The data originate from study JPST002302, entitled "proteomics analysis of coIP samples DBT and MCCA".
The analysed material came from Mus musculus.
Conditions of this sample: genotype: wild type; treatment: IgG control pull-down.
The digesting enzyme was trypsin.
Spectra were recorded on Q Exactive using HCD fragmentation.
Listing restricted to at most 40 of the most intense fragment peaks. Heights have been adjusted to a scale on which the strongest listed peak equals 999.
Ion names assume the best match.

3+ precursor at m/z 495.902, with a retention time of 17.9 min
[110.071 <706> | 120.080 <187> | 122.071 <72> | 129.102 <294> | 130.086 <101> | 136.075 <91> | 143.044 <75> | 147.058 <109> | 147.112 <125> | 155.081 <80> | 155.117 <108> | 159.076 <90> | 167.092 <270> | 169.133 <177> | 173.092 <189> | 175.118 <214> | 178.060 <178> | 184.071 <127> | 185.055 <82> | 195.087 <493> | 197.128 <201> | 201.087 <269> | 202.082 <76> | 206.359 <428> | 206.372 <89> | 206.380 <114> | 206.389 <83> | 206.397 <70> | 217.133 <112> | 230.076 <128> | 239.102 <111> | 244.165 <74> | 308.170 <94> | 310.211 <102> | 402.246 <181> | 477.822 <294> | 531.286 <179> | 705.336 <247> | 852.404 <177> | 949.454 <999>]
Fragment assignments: 175.118 is y1+ | 402.246 is y3+ | 531.286 is y4+ | 705.336 is y5+ | 852.404 is y6+ | 949.454 is y7+ | 230.076 is b2+ | 202.082 is a2+ | 308.170 is int LGH | 110.071 is Imm-H | 120.080 is Imm-F
Leading candidate: NDLGHPFC(pam)ENLR, 0.75
Precursor neutral mass: 1484.684 Da